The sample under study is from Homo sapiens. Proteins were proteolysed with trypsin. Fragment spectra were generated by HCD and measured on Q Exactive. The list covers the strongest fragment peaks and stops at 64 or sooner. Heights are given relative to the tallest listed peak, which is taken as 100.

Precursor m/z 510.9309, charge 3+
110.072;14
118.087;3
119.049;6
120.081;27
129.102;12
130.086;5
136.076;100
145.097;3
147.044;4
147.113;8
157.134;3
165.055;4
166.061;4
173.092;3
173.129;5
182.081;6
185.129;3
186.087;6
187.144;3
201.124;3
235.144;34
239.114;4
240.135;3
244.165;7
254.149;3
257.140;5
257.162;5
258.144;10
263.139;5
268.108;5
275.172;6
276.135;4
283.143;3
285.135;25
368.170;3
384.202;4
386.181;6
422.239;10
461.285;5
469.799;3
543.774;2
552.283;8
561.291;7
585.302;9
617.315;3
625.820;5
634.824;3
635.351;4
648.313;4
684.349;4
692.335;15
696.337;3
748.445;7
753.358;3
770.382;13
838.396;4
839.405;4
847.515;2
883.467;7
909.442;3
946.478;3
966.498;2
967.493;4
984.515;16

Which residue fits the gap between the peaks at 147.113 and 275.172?
Peak-to-peak difference 128.059; matches glutamine (Q), residue mass 128.059.

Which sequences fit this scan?
YVFHTLGQYFQK [0.99]

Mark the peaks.
- imm Y, 136.08
- a2+, 235.14
- imm F, 120.08
- int FH, 285.14
- y8+, 984.52
- imm H, 110.07
- y6+, 770.38
- y1-H2O+, 129.10
- y3+, 422.24
- y2-NH3+, 258.14
- y4+, 585.30
- y9-H2O++, 552.28
- y1+, 147.11
- y7+, 883.47
- y9++, 561.29
- y2+, 275.17
- int FHT, 386.18
- int GQ, 186.09
- y1-NH3+, 130.09
- b2+, 263.14
- int FH-CO, 257.14
- y10-H2O++, 625.82
- y2-H2O+, 257.16
- int VFH, 384.20
- int FQ, 276.14
- int HT, 239.11
- y8-NH3+, 967.49
- b5+, 648.31
- b8+, 946.48
- y6-NH3+, 753.36
- int FHT-H2O, 368.17
- y10++, 634.82
- y5-NH3+, 696.34
- y8-H2O+, 966.50